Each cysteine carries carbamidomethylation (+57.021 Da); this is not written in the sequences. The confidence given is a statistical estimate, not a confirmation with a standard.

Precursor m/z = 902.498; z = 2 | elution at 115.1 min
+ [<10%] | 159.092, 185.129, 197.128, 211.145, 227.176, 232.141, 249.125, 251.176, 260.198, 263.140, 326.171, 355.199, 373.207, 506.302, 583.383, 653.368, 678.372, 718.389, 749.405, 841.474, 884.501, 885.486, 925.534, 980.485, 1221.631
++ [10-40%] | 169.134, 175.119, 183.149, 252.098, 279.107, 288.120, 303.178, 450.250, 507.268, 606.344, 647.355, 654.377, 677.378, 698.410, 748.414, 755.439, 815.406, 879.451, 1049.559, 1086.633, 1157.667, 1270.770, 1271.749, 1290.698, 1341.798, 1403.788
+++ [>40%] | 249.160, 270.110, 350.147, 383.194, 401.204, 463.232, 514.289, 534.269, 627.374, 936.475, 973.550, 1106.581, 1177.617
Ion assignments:
175.119	y1
232.141	y2
303.178	y3
450.250	y4
507.268	y5
606.344	y6
677.378	y7
748.414	y8
879.451	y9
936.475	y10
1049.559	y11
1106.581	y12
1177.617	y13
1290.698	y14
1403.788	y15
288.120	b3
401.204	b4
514.289	b5
627.374	b6
698.410	b7
755.439	b8
925.534	b10
270.110	b3-H2O
383.194	b4-H2O
373.207	a4
185.129	int(LA)
227.176	int(II)
Top candidate: (+42.01)-ASSIILAGLGMAAVGFAGR, probability 99%
PTMs: acetylation on the N-terminus; Formula: C80H134N22O23S; Calculated monoisotopic mass: 1802.9713 Da; Share of listed intensity explained: 59%; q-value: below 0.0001; Protein match: DnaJ domain-containing protein (692804, Q2F6B3); Position in protein: 2-20; Protein's organism: Bombyx mori; Measured neutral mass: 1802.981 Da

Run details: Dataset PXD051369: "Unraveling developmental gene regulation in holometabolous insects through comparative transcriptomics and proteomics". The origin of the sample is Bombyx mori. The sample: material: whole animal; time: pupa, day 3 post-pupation; stage: pupa. Digestion protease: trypsin. Instrument and fragmentation method: Orbitrap Exploris 480, HCD.